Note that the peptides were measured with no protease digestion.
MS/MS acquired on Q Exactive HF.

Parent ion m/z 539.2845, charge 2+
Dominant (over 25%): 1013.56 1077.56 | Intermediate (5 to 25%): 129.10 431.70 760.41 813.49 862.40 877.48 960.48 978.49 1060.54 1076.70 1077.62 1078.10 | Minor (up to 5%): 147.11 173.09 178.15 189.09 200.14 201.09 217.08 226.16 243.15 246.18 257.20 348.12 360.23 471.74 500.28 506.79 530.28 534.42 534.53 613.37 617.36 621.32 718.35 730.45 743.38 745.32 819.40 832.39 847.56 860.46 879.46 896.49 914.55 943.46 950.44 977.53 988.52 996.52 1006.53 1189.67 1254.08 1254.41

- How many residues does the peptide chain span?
  Number of residues: 9.

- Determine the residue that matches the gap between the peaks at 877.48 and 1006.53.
  Gap: 129.05 | Match: glutamate (E) | Residue mass: 129.04

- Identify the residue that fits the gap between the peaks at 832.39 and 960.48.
  Here the gap is 128.09, a match for lysine (K) with its residue mass of 128.09.

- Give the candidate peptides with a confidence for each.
  AEM[Oxidation]LKENKV (99%)

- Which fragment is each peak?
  [(1077.56, "parent"), (877.48, "y7"), (960.48, "b8"), (813.49, "y7-CH4SO"), (730.45, "y6"), (201.09, "b2"), (348.12, "b3"), (1006.53, "y8"), (173.09, "a2"), (832.39, "b7"), (943.46, "b8-NH3"), (617.36, "y5"), (988.52, "y8-H2O"), (718.35, "b6"), (896.49, "b8-CH4SO"), (530.28, "parent-H2O²⁺"), (860.46, "y7-NH3"), (246.18, "y2"), (360.23, "y3"), (471.74, "b8-H2O²⁺")]

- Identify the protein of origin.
  Tropomodulin-1 (TMOD1, P28289), residues 245 to 253.

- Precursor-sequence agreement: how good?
  The m/z calculates to 539.2841, so the error is +0.8 ppm.

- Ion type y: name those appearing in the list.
  y2, y3, y5, y6, y7 and y8.